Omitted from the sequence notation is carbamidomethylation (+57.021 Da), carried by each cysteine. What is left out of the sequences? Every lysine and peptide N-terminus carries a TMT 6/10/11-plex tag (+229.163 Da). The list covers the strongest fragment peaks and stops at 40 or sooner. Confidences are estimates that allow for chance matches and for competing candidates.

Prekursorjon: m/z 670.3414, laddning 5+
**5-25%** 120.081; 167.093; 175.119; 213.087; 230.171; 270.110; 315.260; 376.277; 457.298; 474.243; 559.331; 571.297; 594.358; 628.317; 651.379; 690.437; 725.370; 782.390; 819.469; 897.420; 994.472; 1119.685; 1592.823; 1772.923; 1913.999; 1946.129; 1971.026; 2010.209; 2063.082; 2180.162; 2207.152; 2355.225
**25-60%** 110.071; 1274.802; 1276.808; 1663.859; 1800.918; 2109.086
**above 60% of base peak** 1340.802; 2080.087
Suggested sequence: TEVVCKQCEAHLGHVFPDGPGPNGQR
How sure: 99%
Mods: only the fixed ones
Formula: C138[13C]8H229N41[15N]2O43S2
Calculated monoisotopic mass: 3346.6705 Da
Precursor error: +0.0 ppm
Taxon: Homo sapiens
Stretches of unproven order: T1-V3, V4-E9, H14-V15, N23-Q25
Fragment ions: y1 (175.12), y4 (474.24), y5 (571.30), y6 (628.32), y7 (725.37), y8 (782.39), y9 (897.42), y10 (994.47), b3 (559.33), b9 (1592.82), b10 (1663.86), b11 (1800.92), b12 (1914.00), b13 (1971.03), b15 (2207.15), a11 (1772.92), PDG internal (270.11), immonium H (110.07), immonium F (120.08), cleaved tag (230.17)

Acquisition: Sample origin: Homo sapiens. Sample details: strain: iPSC line with NKX2-1 GFP and SFTPC tdTomato reporters; material: iPSC-derived alveolar epithelial type 2 cells; genotype: doxycycline-inducible KRAS G12D in AAVS1; extract: whole proteome; tmt mix: doxycycline vs vehicle. Peptides were generated by digestion with trypsin. Measurements were performed with Q Exactive HF-X as the instrument. The peak lists were processed by MaxQuant, which moves fragments of known charge to their 1+ m/z.